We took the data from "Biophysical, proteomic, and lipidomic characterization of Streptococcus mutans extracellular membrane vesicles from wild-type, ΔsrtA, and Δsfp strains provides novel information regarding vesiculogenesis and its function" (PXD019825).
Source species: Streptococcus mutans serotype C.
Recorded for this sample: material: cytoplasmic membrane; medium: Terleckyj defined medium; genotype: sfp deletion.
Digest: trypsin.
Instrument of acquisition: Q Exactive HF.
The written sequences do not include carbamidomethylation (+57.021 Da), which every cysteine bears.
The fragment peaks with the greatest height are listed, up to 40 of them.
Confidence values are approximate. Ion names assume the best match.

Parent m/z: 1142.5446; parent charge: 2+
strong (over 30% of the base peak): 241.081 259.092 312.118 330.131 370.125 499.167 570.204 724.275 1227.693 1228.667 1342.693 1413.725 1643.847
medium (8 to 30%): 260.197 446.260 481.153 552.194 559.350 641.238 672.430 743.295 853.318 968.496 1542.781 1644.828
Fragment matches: y2 +IK at 260.197; y4 +AD at 446.260; y5 +L at 559.350; y6 +L at 672.430; y11 at 1227.693; y12 +D at 1342.693; y13 +A at 1413.725; y14 +E at 1542.781; y15 +T at 1643.847; b2 +[Gln->pyro-Glu]-QE at 241.081; b3 +E at 370.125; b4 +E at 499.167; b5 +A at 570.204; b6 +A at 641.238; b4-H2O at 481.153; b5-H2O at 552.194; b7-H2O at 724.275; b8-H2O at 853.318; int(EE) at 259.092; int(EEA-H2O) at 312.118; int(EEA) at 330.131
Proposed peptides:
* [Gln->pyro-Glu]-QEEEAATEADPTEVELLADIK	high
Modified residues: cyclisation to pyroglutamate on the N-terminus | Molecular formula: C97H154N22O41 | Calculated mass: 2283.0642 Da | Precursor error: +4.6 ppm | Explained intensity: 88% | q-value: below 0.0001 | From protein: Large-conductance mechanosensitive channel (mscL, A0AAX1K4D4) | Protein's organism: Streptococcus mutans